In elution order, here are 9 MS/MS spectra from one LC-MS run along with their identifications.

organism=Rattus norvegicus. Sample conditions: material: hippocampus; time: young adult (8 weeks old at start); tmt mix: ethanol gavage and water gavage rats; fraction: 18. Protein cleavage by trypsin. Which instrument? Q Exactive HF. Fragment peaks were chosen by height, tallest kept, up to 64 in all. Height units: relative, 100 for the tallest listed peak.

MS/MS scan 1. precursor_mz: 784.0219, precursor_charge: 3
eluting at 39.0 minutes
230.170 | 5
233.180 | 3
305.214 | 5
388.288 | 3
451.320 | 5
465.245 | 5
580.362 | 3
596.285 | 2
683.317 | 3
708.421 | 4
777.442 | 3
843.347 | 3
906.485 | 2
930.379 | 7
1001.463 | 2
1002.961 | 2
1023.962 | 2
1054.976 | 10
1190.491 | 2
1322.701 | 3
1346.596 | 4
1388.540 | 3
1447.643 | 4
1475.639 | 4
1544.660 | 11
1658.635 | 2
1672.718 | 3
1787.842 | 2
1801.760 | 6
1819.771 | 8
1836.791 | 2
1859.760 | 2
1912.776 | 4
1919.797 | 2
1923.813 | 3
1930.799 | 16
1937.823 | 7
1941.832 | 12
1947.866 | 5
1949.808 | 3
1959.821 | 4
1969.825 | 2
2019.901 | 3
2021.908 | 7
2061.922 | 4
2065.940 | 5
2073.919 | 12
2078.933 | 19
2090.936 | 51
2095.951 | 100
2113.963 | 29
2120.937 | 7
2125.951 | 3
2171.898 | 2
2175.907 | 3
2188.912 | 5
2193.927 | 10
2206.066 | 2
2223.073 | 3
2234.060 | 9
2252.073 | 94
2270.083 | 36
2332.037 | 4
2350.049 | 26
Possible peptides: {"[+304.2071]-C[+57.0215]MSC[+57.0215]SPYRES[+79.9663]QEK[+304.2071]": "good"}
Bond coverage: 11 of 12 | Neutral mass: 2349.044 Da
Fragment matches:
230.170 | 5 "none"
233.180 | 3 "none"
305.214 | 5 "tag ion"
388.288 | 3 "none"
451.320 | 5 "y1"
465.245 | 5 "b1"
580.362 | 3 "y2"
596.285 | 2 "b2"
683.317 | 3 "b3"
708.421 | 4 "y3"
777.442 | 3 "y4-H3PO4"
843.347 | 3 "b4"
906.485 | 2 "y5-H3PO4"
930.379 | 7 "b5"
1001.463 | 2 "none"
1002.961 | 2 "none"
1023.962 | 2 "none"
1054.976 | 10 "none"
1190.491 | 2 "b7"
1322.701 | 3 "y8-H3PO4"
1346.596 | 4 "b8"
1388.540 | 3 "none"
1447.643 | 4 "a9"
1475.639 | 4 "b9"
1544.660 | 11 "b10-H3PO4"
1658.635 | 2 "none"
1672.718 | 3 "b11-H3PO4"
1787.842 | 2 "y12-H3PO4"
1801.760 | 6 "b12-H3PO4"
1819.771 | 8 "none"
1836.791 | 2 "none"
1859.760 | 2 "none"
1912.776 | 4 "none"
1919.797 | 2 "none"
1923.813 | 3 "none"
1930.799 | 16 "none"
1937.823 | 7 "none"
1941.832 | 12 "none"
1947.866 | 5 "none"
1949.808 | 3 "none"
1959.821 | 4 "none"
1969.825 | 2 "none"
2019.901 | 3 "none"
2021.908 | 7 "none"
2061.922 | 4 "none"
2065.940 | 5 "none"
2073.919 | 12 "none"
2078.933 | 19 "none"
2090.936 | 51 "none"
2095.951 | 100 "none"
2113.963 | 29 "none"
2120.937 | 7 "none"
2125.951 | 3 "none"
2171.898 | 2 "none"
2175.907 | 3 "none"
2188.912 | 5 "none"
2193.927 | 10 "none"
2206.066 | 2 "none"
2223.073 | 3 "none"
2234.060 | 9 "none"
2252.073 | 94 "none"
2270.083 | 36 "none"
2332.037 | 4 "none"
2350.049 | 26 "precursor"

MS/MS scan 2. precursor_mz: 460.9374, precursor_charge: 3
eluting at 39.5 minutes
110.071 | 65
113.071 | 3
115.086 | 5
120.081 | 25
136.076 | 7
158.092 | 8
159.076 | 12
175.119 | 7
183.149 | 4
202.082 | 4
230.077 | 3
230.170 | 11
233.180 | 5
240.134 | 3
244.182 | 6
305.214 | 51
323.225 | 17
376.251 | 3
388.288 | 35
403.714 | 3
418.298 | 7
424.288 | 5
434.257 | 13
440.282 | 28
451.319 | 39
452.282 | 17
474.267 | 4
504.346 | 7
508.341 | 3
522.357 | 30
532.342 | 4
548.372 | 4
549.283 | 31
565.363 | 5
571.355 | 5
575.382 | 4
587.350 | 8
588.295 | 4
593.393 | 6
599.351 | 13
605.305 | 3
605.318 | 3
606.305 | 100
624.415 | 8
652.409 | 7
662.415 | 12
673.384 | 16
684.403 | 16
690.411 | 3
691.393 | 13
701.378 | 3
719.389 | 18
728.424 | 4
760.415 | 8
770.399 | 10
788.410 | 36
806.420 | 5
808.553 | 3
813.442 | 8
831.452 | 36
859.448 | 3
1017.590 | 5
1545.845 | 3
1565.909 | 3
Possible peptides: {"[+304.2071]-EDGIS[-18.0106]AAK[+304.2071]": "good"}
Bond coverage: 7 of 7 | Neutral mass: 1379.790 Da
Fragment matches:
110.071 | 65 "none"
113.071 | 3 "none"
115.086 | 5 "none"
120.081 | 25 "none"
136.076 | 7 "none"
158.092 | 8 "none"
159.076 | 12 "none"
175.119 | 7 "none"
183.149 | 4 "none"
202.082 | 4 "none"
230.077 | 3 "none"
230.170 | 11 "none"
233.180 | 5 "none"
240.134 | 3 "int GIS[-18.0106]"
244.182 | 6 "none"
305.214 | 51 "tag ion"
323.225 | 17 "none"
376.251 | 3 "none"
388.288 | 35 "none"
403.714 | 3 "none"
418.298 | 7 "none"
424.288 | 5 "none"
434.257 | 13 "b1"
440.282 | 28 "none"
451.319 | 39 "y1"
452.282 | 17 "none"
474.267 | 4 "none"
504.346 | 7 "y2-H2O"
508.341 | 3 "none"
522.357 | 30 "y2"
532.342 | 4 "none"
548.372 | 4 "none"
549.283 | 31 "b2"
565.363 | 5 "none"
571.355 | 5 "none"
575.382 | 4 "y3-H2O"
587.350 | 8 "none"
588.295 | 4 "b3-H2O"
593.393 | 6 "y3"
599.351 | 13 "none"
605.305 | 3 "none"
605.318 | 3 "none"
606.305 | 100 "b3"
624.415 | 8 "none"
652.409 | 7 "none"
662.415 | 12 "y4"
673.384 | 16 "none"
684.403 | 16 "none"
690.411 | 3 "none"
691.393 | 13 "a4"
701.378 | 3 "b4-H2O"
719.389 | 18 "b4"
728.424 | 4 "none"
760.415 | 8 "a5"
770.399 | 10 "b5-H2O"
788.410 | 36 "b5"
806.420 | 5 "none"
808.553 | 3 "none"
813.442 | 8 "none"
831.452 | 36 "a6"
859.448 | 3 "b6"
1017.590 | 5 "none"
1545.845 | 3 "none"
1565.909 | 3 "none"

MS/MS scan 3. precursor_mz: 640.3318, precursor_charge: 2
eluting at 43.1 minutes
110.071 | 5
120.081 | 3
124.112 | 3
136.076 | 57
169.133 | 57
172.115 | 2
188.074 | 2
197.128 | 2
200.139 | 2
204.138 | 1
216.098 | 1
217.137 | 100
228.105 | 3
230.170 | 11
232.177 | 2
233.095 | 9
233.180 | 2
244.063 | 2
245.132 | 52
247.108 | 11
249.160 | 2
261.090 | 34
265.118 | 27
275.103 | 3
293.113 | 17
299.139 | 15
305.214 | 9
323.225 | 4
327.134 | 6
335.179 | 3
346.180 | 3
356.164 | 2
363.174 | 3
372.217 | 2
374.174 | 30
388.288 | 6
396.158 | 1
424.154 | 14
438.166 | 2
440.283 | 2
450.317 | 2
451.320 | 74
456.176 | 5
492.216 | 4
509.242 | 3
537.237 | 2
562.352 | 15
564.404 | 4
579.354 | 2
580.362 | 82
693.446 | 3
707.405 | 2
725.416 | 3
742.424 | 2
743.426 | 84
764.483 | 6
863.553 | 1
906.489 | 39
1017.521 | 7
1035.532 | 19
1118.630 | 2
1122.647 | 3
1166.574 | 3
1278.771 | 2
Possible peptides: {"IMEYYEK[+304.2071]": "firm"}
Bond coverage: 6 of 6 | Neutral mass: 1278.649 Da
Fragment matches:
110.071 | 5 "none"
120.081 | 3 "none"
124.112 | 3 "none"
136.076 | 57 "immonium Y"
169.133 | 57 "none"
172.115 | 2 "none"
188.074 | 2 "none"
197.128 | 2 "none"
200.139 | 2 "none"
204.138 | 1 "none"
216.098 | 1 "none"
217.137 | 100 "a2"
228.105 | 3 "none"
230.170 | 11 "none"
232.177 | 2 "none"
233.095 | 9 "int ME-CO"
233.180 | 2 "none"
244.063 | 2 "none"
245.132 | 52 "b2"
247.108 | 11 "none"
249.160 | 2 "none"
261.090 | 34 "int ME"
265.118 | 27 "int EY-CO"
275.103 | 3 "int EY-H2O"
293.113 | 17 "int EY"
299.139 | 15 "int YY-CO"
305.214 | 9 "tag ion"
323.225 | 4 "none"
327.134 | 6 "int YY"
335.179 | 3 "none"
346.180 | 3 "a3"
356.164 | 2 "b3-H2O"
363.174 | 3 "none"
372.217 | 2 "none"
374.174 | 30 "b3"
388.288 | 6 "none"
396.158 | 1 "none"
424.154 | 14 "int MEY"
438.166 | 2 "int EYY-H2O"
440.283 | 2 "none"
450.317 | 2 "none"
451.320 | 74 "y1"
456.176 | 5 "int EYY"
492.216 | 4 "none"
509.242 | 3 "a4"
537.237 | 2 "b4"
562.352 | 15 "y2-H2O"
564.404 | 4 "none"
579.354 | 2 "none"
580.362 | 82 "y2"
693.446 | 3 "none"
707.405 | 2 "none"
725.416 | 3 "y3-H2O"
742.424 | 2 "none"
743.426 | 84 "y3"
764.483 | 6 "none"
863.553 | 1 "none"
906.489 | 39 "y4"
1017.521 | 7 "y5-H2O"
1035.532 | 19 "y5"
1118.630 | 2 "none"
1122.647 | 3 "none"
1166.574 | 3 "y6"
1278.771 | 2 "none"

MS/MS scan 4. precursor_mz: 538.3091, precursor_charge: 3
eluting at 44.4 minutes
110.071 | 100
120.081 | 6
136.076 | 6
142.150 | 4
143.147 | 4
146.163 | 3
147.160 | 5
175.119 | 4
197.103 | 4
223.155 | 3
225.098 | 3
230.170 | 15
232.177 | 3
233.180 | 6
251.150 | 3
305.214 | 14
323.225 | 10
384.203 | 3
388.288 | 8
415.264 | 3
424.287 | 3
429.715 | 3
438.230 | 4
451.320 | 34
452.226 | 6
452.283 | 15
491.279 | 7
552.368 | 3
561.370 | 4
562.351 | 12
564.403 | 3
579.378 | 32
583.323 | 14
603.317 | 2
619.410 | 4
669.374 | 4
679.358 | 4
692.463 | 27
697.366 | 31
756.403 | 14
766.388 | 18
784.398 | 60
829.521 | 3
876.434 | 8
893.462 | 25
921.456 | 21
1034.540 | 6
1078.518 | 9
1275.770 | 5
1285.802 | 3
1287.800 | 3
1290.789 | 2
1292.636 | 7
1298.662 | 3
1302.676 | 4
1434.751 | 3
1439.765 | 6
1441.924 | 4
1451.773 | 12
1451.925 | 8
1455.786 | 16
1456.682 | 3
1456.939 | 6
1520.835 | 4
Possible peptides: {"[+304.2071]-FMNSHLQK[+304.2071]": "firm"}
Bond coverage: 7 of 7 | Neutral mass: 1611.905 Da
Fragment matches:
110.071 | 100 "immonium H"
120.081 | 6 "immonium F"
136.076 | 6 "none"
142.150 | 4 "none"
143.147 | 4 "none"
146.163 | 3 "none"
147.160 | 5 "none"
175.119 | 4 "none"
197.103 | 4 "int SH-CO"
223.155 | 3 "int HL-CO"
225.098 | 3 "int SH"
230.170 | 15 "none"
232.177 | 3 "none"
233.180 | 6 "none"
251.150 | 3 "int HL"
305.214 | 14 "tag ion"
323.225 | 10 "none"
384.203 | 3 "none"
388.288 | 8 "none"
415.264 | 3 "y4^2+"
424.287 | 3 "a1"
429.715 | 3 "none"
438.230 | 4 "none"
451.320 | 34 "y1"
452.226 | 6 "b5-H2O^2+"
452.283 | 15 "b1"
491.279 | 7 "none"
552.368 | 3 "none"
561.370 | 4 "y2-H2O"
562.351 | 12 "y2-NH3"
564.403 | 3 "none"
579.378 | 32 "y2"
583.323 | 14 "b2"
603.317 | 2 "none"
619.410 | 4 "none"
669.374 | 4 "a3"
679.358 | 4 "b3-H2O"
692.463 | 27 "y3"
697.366 | 31 "b3"
756.403 | 14 "a4"
766.388 | 18 "b4-H2O"
784.398 | 60 "b4"
829.521 | 3 "y4"
876.434 | 8 "none"
893.462 | 25 "a5"
921.456 | 21 "b5"
1034.540 | 6 "b6"
1078.518 | 9 "none"
1275.770 | 5 "none"
1285.802 | 3 "none"
1287.800 | 3 "none"
1290.789 | 2 "none"
1292.636 | 7 "none"
1298.662 | 3 "none"
1302.676 | 4 "none"
1434.751 | 3 "none"
1439.765 | 6 "none"
1441.924 | 4 "none"
1451.773 | 12 "none"
1451.925 | 8 "none"
1455.786 | 16 "none"
1456.682 | 3 "none"
1456.939 | 6 "none"
1520.835 | 4 "none"

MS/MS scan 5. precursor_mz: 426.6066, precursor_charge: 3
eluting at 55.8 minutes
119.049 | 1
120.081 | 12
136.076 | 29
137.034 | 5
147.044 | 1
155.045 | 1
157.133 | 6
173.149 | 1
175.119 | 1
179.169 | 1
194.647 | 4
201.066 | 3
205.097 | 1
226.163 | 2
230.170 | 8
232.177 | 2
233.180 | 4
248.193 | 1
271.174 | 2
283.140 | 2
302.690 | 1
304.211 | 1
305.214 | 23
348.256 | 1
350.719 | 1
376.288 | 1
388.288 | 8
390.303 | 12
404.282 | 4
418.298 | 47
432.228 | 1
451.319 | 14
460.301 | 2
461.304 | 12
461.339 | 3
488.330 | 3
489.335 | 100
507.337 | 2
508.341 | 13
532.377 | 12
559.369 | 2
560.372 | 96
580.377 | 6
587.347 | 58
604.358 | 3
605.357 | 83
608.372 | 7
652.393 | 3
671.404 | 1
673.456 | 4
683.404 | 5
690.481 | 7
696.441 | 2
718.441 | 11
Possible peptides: {"[+304.2071]-LAALN[-17.0265]GK[+304.2071]": "good"}
Bond coverage: 6 of 6 | Neutral mass: 1276.798 Da
Fragment matches:
119.049 | 1 "none"
120.081 | 12 "none"
136.076 | 29 "none"
137.034 | 5 "none"
147.044 | 1 "none"
155.045 | 1 "int N[-17.0265]G"
157.133 | 6 "none"
173.149 | 1 "none"
175.119 | 1 "none"
179.169 | 1 "none"
194.647 | 4 "none"
201.066 | 3 "none"
205.097 | 1 "none"
226.163 | 2 "y1^2+"
230.170 | 8 "none"
232.177 | 2 "none"
233.180 | 4 "none"
248.193 | 1 "none"
271.174 | 2 "none"
283.140 | 2 "none"
302.690 | 1 "none"
304.211 | 1 "none"
305.214 | 23 "tag ion"
348.256 | 1 "none"
350.719 | 1 "none"
376.288 | 1 "none"
388.288 | 8 "none"
390.303 | 12 "a1"
404.282 | 4 "none"
418.298 | 47 "b1"
432.228 | 1 "none"
451.319 | 14 "y1"
460.301 | 2 "none"
461.304 | 12 "none"
461.339 | 3 "a2"
488.330 | 3 "none"
489.335 | 100 "b2"
507.337 | 2 "none"
508.341 | 13 "y2"
532.377 | 12 "a3"
559.369 | 2 "none"
560.372 | 96 "b3"
580.377 | 6 "none"
587.347 | 58 "y3-H2O"
604.358 | 3 "none"
605.357 | 83 "y3"
608.372 | 7 "none"
652.393 | 3 "none"
671.404 | 1 "none"
673.456 | 4 "b4"
683.404 | 5 "none"
690.481 | 7 "none"
696.441 | 2 "none"
718.441 | 11 "y4"

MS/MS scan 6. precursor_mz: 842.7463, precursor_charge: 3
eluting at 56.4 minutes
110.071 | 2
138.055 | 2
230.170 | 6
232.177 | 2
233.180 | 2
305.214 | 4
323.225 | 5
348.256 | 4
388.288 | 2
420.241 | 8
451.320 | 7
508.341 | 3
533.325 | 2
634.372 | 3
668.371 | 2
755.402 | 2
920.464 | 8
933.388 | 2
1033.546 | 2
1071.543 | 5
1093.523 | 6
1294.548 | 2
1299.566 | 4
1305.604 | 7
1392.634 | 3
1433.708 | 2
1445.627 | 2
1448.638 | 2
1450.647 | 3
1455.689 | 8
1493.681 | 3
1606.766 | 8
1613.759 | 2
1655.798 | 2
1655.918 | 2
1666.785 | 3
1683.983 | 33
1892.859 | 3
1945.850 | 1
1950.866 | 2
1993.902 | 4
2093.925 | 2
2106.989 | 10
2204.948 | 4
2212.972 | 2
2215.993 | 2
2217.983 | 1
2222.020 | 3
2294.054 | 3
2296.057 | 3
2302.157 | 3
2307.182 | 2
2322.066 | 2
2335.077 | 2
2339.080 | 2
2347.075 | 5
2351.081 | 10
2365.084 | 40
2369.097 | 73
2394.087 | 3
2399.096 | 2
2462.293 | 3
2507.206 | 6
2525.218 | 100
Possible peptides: {"[+304.2071]-DLTGGGDLTSPDASASSC[+57.0215]GK[+304.2071] plus a sodium ion in place of a proton (+21.982 Da), site not determined": "good"}
Neutral mass: 2525.217 Da
Fragment matches:
110.071 | 2 "none"
138.055 | 2 "none"
230.170 | 6 "none"
232.177 | 2 "none"
233.180 | 2 "none"
305.214 | 4 "tag ion"
323.225 | 5 "none"
348.256 | 4 "none"
388.288 | 2 "none"
420.241 | 8 "b1"
451.320 | 7 "y1"
508.341 | 3 "y2"
533.325 | 2 "b2"
634.372 | 3 "b3"
668.371 | 2 "y3"
755.402 | 2 "y4"
920.464 | 8 "b7"
933.388 | 2 "none"
1033.546 | 2 "b8"
1071.543 | 5 "y8"
1093.523 | 6 "none"
1294.548 | 2 "none"
1299.566 | 4 "none"
1305.604 | 7 "y10"
1392.634 | 3 "y11"
1433.708 | 2 "none"
1445.627 | 2 "none"
1448.638 | 2 "none"
1450.647 | 3 "none"
1455.689 | 8 "b12"
1493.681 | 3 "y12"
1606.766 | 8 "y13"
1613.759 | 2 "b14"
1655.798 | 2 "none"
1655.918 | 2 "none"
1666.785 | 3 "b15-H2O"
1683.983 | 33 "none"
1892.859 | 3 "y17"
1945.850 | 1 "none"
1950.866 | 2 "none"
1993.902 | 4 "y18"
2093.925 | 2 "none"
2106.989 | 10 "y19"
2204.948 | 4 "none"
2212.972 | 2 "none"
2215.993 | 2 "none"
2217.983 | 1 "none"
2222.020 | 3 "none"
2294.054 | 3 "none"
2296.057 | 3 "none"
2302.157 | 3 "none"
2307.182 | 2 "none"
2322.066 | 2 "none"
2335.077 | 2 "none"
2339.080 | 2 "none"
2347.075 | 5 "none"
2351.081 | 10 "none"
2365.084 | 40 "none"
2369.097 | 73 "none"
2394.087 | 3 "none"
2399.096 | 2 "none"
2462.293 | 3 "none"
2507.206 | 6 "none"
2525.218 | 100 "none"

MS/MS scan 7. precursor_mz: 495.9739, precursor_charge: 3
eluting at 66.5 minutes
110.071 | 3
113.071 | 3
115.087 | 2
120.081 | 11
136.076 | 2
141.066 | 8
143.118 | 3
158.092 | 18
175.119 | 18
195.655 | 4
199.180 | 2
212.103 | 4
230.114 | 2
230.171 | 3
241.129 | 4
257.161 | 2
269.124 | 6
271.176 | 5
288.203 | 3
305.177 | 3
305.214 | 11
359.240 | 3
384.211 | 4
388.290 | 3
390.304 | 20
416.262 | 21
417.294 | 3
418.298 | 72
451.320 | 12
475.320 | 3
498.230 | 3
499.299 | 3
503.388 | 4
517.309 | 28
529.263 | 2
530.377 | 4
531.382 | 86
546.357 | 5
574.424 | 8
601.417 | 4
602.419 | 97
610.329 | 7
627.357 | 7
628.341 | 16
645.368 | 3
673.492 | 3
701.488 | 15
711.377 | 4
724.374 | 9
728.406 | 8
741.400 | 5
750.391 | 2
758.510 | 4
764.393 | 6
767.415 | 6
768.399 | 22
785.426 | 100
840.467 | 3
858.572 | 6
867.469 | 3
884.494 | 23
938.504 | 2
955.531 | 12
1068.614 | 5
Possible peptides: {"[+304.2071]-ILAVGT[-18.0106]QTGALR": "good"}
Bond coverage: 11 of 11 | Neutral mass: 1484.900 Da
Fragment matches:
110.071 | 3 "none"
113.071 | 3 "int GT[-18.0106]-CO"
115.087 | 2 "none"
120.081 | 11 "none"
136.076 | 2 "none"
141.066 | 8 "int GT[-18.0106]"
143.118 | 3 "none"
158.092 | 18 "y1-NH3"
175.119 | 18 "y1"
195.655 | 4 "none"
199.180 | 2 "none"
212.103 | 4 "int T[-18.0106]Q"
230.114 | 2 "int QT"
230.171 | 3 "none"
241.129 | 4 "none"
257.161 | 2 "none"
269.124 | 6 "int GT[-18.0106]Q"
271.176 | 5 "y2-NH3"
288.203 | 3 "y2"
305.177 | 3 "none"
305.214 | 11 "tag ion"
359.240 | 3 "y3"
384.211 | 4 "y8-H2O^2+"
388.290 | 3 "none"
390.304 | 20 "a1"
416.262 | 21 "y4"
417.294 | 3 "none"
418.298 | 72 "b1"
451.320 | 12 "none"
475.320 | 3 "none"
498.230 | 3 "none"
499.299 | 3 "y5-H2O"
503.388 | 4 "a2"
517.309 | 28 "y5"
529.263 | 2 "none"
530.377 | 4 "none"
531.382 | 86 "b2"
546.357 | 5 "none"
574.424 | 8 "a3"
601.417 | 4 "none"
602.419 | 97 "b3"
610.329 | 7 "none"
627.357 | 7 "y6-H2O"
628.341 | 16 "y6-NH3"
645.368 | 3 "y6"
673.492 | 3 "a4"
701.488 | 15 "b4"
711.377 | 4 "y7-NH3"
724.374 | 9 "none"
728.406 | 8 "y7"
741.400 | 5 "none"
750.391 | 2 "none"
758.510 | 4 "b5"
764.393 | 6 "none"
767.415 | 6 "y8-H2O"
768.399 | 22 "y8-NH3"
785.426 | 100 "y8"
840.467 | 3 "none"
858.572 | 6 "none"
867.469 | 3 "y9-NH3"
884.494 | 23 "y9"
938.504 | 2 "y10-NH3"
955.531 | 12 "y10"
1068.614 | 5 "y11"

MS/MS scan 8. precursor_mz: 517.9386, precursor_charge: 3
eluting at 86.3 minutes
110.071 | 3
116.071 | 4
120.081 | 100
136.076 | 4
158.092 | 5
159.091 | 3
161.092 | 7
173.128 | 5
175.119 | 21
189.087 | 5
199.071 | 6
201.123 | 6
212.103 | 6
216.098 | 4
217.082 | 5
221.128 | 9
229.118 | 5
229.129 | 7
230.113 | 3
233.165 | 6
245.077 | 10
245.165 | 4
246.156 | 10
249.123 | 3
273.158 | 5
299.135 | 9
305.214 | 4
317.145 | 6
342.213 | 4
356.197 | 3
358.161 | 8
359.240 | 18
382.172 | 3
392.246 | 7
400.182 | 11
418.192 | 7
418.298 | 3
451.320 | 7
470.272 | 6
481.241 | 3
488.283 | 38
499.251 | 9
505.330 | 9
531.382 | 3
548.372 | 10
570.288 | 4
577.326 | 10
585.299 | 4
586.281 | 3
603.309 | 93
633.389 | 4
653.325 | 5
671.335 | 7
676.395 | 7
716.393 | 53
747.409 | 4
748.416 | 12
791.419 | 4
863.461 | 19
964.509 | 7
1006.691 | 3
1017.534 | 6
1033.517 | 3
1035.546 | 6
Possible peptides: {"TSQTVATFLDELAR": "firm"}
Bond coverage: 12 of 13 | Neutral mass: 1550.794 Da
Fragment matches:
110.071 | 3 "none"
116.071 | 4 "none"
120.081 | 100 "immonium F"
136.076 | 4 "none"
158.092 | 5 "y1-NH3"
159.091 | 3 "none"
161.092 | 7 "a2"
173.128 | 5 "int TV-CO"
175.119 | 21 "y1"
189.087 | 5 "b2"
199.071 | 6 "none"
201.123 | 6 "int TV"
212.103 | 6 "int QT-H2O"
216.098 | 4 "int SQ"
217.082 | 5 "int DE-CO"
221.128 | 9 "int TF-CO"
229.118 | 5 "int LD"
229.129 | 7 "y2-NH3"
230.113 | 3 "int QT"
233.165 | 6 "none"
245.077 | 10 "int DE"
245.165 | 4 "none"
246.156 | 10 "y2"
249.123 | 3 "int TF"
273.158 | 5 "none"
299.135 | 9 "b3-H2O"
305.214 | 4 "none"
317.145 | 6 "b3"
342.213 | 4 "y3-NH3"
356.197 | 3 "none"
358.161 | 8 "int LDE"
359.240 | 18 "y3"
382.172 | 3 "none"
392.246 | 7 "none"
400.182 | 11 "b4-H2O"
418.192 | 7 "b4"
418.298 | 3 "none"
451.320 | 7 "none"
470.272 | 6 "y4-H2O"
481.241 | 3 "none"
488.283 | 38 "y4"
499.251 | 9 "b5-H2O"
505.330 | 9 "none"
531.382 | 3 "none"
548.372 | 10 "none"
570.288 | 4 "b6-H2O"
577.326 | 10 "none"
585.299 | 4 "y5-H2O"
586.281 | 3 "y5-NH3"
603.309 | 93 "y5"
633.389 | 4 "none"
653.325 | 5 "none"
671.335 | 7 "b7-H2O"
676.395 | 7 "none"
716.393 | 53 "y6"
747.409 | 4 "none"
748.416 | 12 "none"
791.419 | 4 "none"
863.461 | 19 "y7"
964.509 | 7 "y8"
1006.691 | 3 "none"
1017.534 | 6 "y9-H2O"
1033.517 | 3 "none"
1035.546 | 6 "y9"

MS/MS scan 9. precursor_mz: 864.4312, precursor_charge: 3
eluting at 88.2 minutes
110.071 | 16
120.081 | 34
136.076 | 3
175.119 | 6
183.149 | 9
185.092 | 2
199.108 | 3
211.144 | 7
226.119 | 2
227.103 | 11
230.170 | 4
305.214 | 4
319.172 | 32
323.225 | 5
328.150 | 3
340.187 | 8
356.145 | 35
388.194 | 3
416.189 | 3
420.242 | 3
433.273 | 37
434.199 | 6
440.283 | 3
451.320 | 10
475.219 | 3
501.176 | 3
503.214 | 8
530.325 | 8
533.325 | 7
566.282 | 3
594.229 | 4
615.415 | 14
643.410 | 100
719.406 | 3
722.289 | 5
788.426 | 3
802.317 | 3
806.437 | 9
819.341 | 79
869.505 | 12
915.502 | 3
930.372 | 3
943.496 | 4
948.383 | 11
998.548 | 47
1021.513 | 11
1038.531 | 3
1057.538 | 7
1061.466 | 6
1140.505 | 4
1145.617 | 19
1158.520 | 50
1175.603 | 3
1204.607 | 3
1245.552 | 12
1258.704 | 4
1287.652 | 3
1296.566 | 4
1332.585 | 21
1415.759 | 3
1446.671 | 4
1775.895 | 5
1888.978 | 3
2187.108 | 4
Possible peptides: {"[+304.2071]-QPLPEEFLSSPLEPGAC[+57.0215]N[+0.9840]GSR at M+1": "good"}
Bond coverage: 17 of 20 | Neutral mass: 2590.272 Da (M+1 peak)
Fragment matches:
110.071 | 16 "none"
120.081 | 34 "immonium F"
136.076 | 3 "none"
175.119 | 6 "y1"
183.149 | 9 "int PL-CO"
185.092 | 2 "int SP"
199.108 | 3 "int PE-CO"
211.144 | 7 "int PL"
226.119 | 2 "int PGA"
227.103 | 11 "int PE"
230.170 | 4 "none"
305.214 | 4 "tag ion"
319.172 | 32 "y3"
323.225 | 5 "none"
328.150 | 3 "none"
340.187 | 8 "int LPE"
356.145 | 35 "int PEE"
388.194 | 3 "none"
416.189 | 3 "y4-H2O"
420.242 | 3 "none"
433.273 | 37 "b1"
434.199 | 6 "y4"
440.283 | 3 "none"
451.320 | 10 "none"
475.219 | 3 "none"
501.176 | 3 "int PGAC[+57.0215]N[+0.9840]"
503.214 | 8 "int PEEF"
530.325 | 8 "b2"
533.325 | 7 "none"
566.282 | 3 "int PLPEE"
594.229 | 4 "y5"
615.415 | 14 "a3"
643.410 | 100 "b3"
719.406 | 3 "none"
722.289 | 5 "y7"
788.426 | 3 "none"
802.317 | 3 "y8-NH3"
806.437 | 9 "none"
819.341 | 79 "y8"
869.505 | 12 "b5"
915.502 | 3 "none"
930.372 | 3 "y9-H2O"
943.496 | 4 "none"
948.383 | 11 "y9"
998.548 | 47 "b6"
1021.513 | 11 "none"
1038.531 | 3 "none"
1057.538 | 7 "none"
1061.466 | 6 "y10"
1140.505 | 4 "y11-H2O"
1145.617 | 19 "b7"
1158.520 | 50 "y11"
1175.603 | 3 "none"
1204.607 | 3 "none"
1245.552 | 12 "y12"
1258.704 | 4 "b8"
1287.652 | 3 "none"
1296.566 | 4 "none"
1332.585 | 21 "y13"
1415.759 | 3 "none"
1446.671 | 4 "none"
1775.895 | 5 "none"
1888.978 | 3 "none"
2187.108 | 4 "none"